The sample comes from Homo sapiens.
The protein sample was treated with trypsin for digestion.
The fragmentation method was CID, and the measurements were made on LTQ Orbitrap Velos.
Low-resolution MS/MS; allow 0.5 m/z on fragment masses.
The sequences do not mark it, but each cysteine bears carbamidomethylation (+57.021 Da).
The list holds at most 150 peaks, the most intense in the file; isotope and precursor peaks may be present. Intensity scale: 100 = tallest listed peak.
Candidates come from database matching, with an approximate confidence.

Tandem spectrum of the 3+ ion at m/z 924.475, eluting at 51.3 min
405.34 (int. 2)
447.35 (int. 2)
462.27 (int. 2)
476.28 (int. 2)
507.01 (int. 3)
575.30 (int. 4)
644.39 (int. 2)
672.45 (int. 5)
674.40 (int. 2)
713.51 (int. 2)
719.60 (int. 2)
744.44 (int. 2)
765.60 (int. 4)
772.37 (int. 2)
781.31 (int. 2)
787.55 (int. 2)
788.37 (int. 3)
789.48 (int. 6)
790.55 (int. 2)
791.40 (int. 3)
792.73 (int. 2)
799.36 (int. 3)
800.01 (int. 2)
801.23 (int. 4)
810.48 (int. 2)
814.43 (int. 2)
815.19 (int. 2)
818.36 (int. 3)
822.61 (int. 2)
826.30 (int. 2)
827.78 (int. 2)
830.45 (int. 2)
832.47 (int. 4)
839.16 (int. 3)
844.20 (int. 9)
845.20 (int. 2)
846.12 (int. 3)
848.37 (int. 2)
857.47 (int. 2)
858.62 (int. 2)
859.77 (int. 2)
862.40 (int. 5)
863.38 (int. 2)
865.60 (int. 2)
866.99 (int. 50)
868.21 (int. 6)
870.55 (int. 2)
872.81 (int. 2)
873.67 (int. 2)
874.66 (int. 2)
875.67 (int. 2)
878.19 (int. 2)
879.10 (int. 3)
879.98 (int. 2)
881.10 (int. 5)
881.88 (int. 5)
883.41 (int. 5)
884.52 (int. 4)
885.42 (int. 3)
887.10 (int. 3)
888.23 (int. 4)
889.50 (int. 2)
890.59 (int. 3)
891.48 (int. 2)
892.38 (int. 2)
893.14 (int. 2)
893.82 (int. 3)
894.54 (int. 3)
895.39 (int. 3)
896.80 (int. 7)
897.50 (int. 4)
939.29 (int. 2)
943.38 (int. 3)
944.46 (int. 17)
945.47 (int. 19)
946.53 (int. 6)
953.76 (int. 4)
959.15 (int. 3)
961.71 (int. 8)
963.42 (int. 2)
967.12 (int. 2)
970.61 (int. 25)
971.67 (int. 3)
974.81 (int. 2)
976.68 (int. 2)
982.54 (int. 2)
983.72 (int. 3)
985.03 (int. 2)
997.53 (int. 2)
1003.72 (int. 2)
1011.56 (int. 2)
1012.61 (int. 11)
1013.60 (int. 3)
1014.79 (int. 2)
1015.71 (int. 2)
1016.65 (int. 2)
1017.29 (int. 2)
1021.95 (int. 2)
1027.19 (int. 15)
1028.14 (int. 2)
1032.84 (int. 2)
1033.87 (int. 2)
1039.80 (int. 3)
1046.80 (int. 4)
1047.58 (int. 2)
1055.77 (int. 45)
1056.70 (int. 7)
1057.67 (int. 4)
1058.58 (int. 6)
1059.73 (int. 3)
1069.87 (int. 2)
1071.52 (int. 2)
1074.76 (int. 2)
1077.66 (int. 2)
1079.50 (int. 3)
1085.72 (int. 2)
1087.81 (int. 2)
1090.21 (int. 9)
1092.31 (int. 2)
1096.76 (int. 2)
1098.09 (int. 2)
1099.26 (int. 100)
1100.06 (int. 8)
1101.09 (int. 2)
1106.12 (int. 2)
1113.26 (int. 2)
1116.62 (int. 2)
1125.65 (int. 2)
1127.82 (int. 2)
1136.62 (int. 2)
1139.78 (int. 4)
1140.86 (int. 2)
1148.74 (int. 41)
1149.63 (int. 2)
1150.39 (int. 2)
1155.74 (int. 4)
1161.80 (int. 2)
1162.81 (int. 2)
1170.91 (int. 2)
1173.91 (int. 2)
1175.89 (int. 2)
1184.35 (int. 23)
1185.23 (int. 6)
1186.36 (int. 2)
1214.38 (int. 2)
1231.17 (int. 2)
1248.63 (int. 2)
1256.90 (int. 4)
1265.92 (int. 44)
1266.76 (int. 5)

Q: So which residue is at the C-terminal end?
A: Arginine (R).

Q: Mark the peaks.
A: 1012.61 y9 | 970.61 y17(2+) | 1055.77 y19(2+) +GL | 1099.26 y20(2+) +S | 1148.74 y21(2+) +V | 1184.35 y22(2+) +A | 1265.92 y23(2+) +Y | 844.20 y23(3+) | 476.28 b4 | 575.30 b5 +V | 832.47 b8 +SGL | 1058.58 b10 +EP | 1090.21 y20-18(2+) | 944.46 b9-17 | 961.71 b9 or y17-18(2+) | 1027.19 y18(2+) or b18(2+) | 1013.60 y9 iso1 | 1059.73 b10 iso1

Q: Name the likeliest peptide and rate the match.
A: LQYAVSGLEPLAWSEDHRVSVSTAR
Chance of being right: 99%

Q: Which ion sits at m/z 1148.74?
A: The ion y21(2+) accounts for m/z 1148.74: the last 21 residues (VSGLEPLAWSEDHRVSVSTAR), charge 2+.

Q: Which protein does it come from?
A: General transcription factor 3C polypeptide 4 (GTF3C4, Q9UKN8), residues 60 to 84.

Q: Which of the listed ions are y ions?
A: y9, y17, y19, y20, y21, y22 and y23.